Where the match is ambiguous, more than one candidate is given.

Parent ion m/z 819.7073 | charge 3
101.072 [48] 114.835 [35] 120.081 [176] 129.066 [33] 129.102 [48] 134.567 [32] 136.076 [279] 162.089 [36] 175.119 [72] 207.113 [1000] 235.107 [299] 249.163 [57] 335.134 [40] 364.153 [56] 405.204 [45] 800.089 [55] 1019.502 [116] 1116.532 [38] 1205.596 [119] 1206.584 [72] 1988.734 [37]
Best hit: SFEYDNGYYISVDEIKETER - 0.90
Mods: none
Chemical formula: C109H157N25O40
Precursor mass error: -0.8 ppm
Explained intensity: 82%
Bond coverage: 6 of 19
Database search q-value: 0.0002
Protein: Quinol oxidase subunit 1 (qoxB, P34956)
Residues: 626-645
Organism: Bacillus subtilis
Precursor neutral mass: 2456.100 Da
Order taken from the database: S1-F2, Y4-I10, S11-V12, D13-E17, T18-E19
Peak annotations:
  120.08 immonium F
  136.08 immonium Y
  175.12 y1
  207.11 a2
  235.11 b2
  335.13 int NGY
  364.15 b3
  405.20 y3
  1019.50 y8
  1205.60 y10

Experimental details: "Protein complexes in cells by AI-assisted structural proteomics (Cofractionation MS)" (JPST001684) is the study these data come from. The analysed material came from Bacillus subtilis subsp. subtilis str. 168. Experimental condition: strain: 168. The digestion used trypsin. These spectra were measured on Q Exactive.